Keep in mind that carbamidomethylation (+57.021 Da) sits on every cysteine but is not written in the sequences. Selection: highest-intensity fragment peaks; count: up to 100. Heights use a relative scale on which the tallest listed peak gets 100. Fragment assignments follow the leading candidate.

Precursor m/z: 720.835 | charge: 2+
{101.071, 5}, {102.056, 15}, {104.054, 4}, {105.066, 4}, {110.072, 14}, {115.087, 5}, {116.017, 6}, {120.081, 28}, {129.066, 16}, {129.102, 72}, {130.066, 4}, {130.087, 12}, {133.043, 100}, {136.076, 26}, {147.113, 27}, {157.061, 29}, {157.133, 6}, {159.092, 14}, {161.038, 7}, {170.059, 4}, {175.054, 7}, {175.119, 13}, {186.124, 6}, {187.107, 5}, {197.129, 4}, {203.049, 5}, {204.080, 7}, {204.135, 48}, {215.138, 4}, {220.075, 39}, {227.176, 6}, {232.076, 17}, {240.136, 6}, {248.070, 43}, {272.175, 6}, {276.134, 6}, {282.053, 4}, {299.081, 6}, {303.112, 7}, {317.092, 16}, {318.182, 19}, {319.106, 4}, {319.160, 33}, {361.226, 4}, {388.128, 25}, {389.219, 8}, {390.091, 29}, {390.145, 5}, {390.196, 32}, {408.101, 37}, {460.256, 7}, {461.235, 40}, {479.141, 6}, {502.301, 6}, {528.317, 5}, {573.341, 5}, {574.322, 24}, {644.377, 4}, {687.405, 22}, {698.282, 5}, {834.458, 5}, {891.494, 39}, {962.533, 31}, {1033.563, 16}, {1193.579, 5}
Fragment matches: internal AG-CO = 101.071, imm(F) = 120.081, internal AG = 129.066, y1-H2O = 129.102, y1-NH3 = 130.087, a1 = 133.043, y1 = 147.113, y2-H2O = 186.124, y2-NH3 = 187.107, internal CA-CO = 204.080, y2 = 204.135, a2 = 220.075, internal LL = 227.176, internal CA = 232.076, b2 = 248.070, internal AGF = 276.134, internal CAA = 303.112, internal GFL = 318.182, internal SCA = 319.106, y3 = 319.160, internal AGFL = 389.219, b3-H2O = 390.091, internal SCAA = 390.145, y4 = 390.196, b3 = 408.101, y5 = 461.235, b4 = 479.141, y6 = 574.322, y7 = 687.405, y9 = 891.494, y10 = 962.533, y11 = 1033.563
Best candidate: CSCAAGFLLAADGK
Estimated confidence: confident, 99%
Mods: only the fixed ones | Molecular formula: C60H97N17O20S2 | Monoisotopic mass: 1439.6537 Da | Intensity explained: 74% | Bonds covered: 11 of 13 | Taxon: Mus musculus | Neutral mass: 1439.655 Da | Order not shown by the fragments: C1-S2, G6-F7

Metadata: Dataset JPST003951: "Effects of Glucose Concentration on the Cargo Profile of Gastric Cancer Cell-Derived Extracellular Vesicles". Derived from Mus musculus. The sample: strain: GAN-KP gastric cancer cells; material: extracellular vesicles from conditioned medium. Digestion: trypsin. Spectrometer: Q Exactive.